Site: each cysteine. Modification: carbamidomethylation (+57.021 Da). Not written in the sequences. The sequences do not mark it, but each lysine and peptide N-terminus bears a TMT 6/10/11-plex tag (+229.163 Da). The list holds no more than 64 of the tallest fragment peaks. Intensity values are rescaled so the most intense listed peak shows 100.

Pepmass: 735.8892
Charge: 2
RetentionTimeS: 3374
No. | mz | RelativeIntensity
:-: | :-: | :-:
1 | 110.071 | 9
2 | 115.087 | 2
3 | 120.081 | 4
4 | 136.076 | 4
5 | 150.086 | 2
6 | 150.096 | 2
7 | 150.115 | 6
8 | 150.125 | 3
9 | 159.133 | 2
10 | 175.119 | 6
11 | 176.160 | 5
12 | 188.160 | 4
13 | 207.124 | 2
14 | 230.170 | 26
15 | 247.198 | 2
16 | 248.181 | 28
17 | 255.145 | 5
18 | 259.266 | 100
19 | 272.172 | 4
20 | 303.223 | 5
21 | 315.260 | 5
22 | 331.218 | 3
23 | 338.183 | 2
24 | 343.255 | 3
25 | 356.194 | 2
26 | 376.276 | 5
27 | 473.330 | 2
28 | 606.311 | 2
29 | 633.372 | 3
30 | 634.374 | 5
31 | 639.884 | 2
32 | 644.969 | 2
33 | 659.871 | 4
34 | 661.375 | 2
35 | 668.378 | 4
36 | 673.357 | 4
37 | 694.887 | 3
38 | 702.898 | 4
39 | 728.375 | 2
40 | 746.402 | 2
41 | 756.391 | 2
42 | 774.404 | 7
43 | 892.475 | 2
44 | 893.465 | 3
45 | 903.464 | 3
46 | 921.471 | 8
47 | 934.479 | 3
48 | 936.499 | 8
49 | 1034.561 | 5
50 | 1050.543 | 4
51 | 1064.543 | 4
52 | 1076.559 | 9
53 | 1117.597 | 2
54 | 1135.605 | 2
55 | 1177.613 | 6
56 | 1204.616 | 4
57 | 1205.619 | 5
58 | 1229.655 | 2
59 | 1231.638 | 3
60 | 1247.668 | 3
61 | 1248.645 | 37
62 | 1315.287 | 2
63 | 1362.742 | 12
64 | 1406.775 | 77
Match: TGM[Oxidation]AMTFITPR
Certainty: 0.90
PTMs: oxidation on M3
Formula: C61[13C]4H108N15[15N]O18S2
Calculated monoisotopic mass: 1469.7573 Da
Error: +4.4 ppm
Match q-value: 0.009
Organism: Bacillus subtilis
Observed mass: 1469.764 Da
Stretches of unproven order: G2-M3, M5-T6, F7-T9
Peak identities: 120.081 [Imm-F], 175.119 [y1], 230.170 [intact tag], 255.145 [y2-NH3], 272.172 [y2], 303.223 [a1], 331.218 [b1], 356.194 [y3-NH3], 606.311 [b4], 633.372 [y5], 673.357 [b5-CH4SO], 774.404 [b6-CH4SO], 921.471 [b7-CH4SO], 936.499 [y8], 1076.559 [y10-CH4SO], 1135.605 [b9-CH4SO]

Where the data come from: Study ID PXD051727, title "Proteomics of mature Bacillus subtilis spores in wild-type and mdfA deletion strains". Derived from Bacillus subtilis PY79. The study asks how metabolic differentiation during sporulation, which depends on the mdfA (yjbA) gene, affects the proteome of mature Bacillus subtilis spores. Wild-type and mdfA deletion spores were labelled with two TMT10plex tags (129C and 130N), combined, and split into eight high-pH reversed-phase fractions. Sample details: strain: PY79; material: mature spores; extract: high pH reversed-phase peptide fraction; fraction: 7. The digestion used trypsin. The data come from Orbitrap Fusion.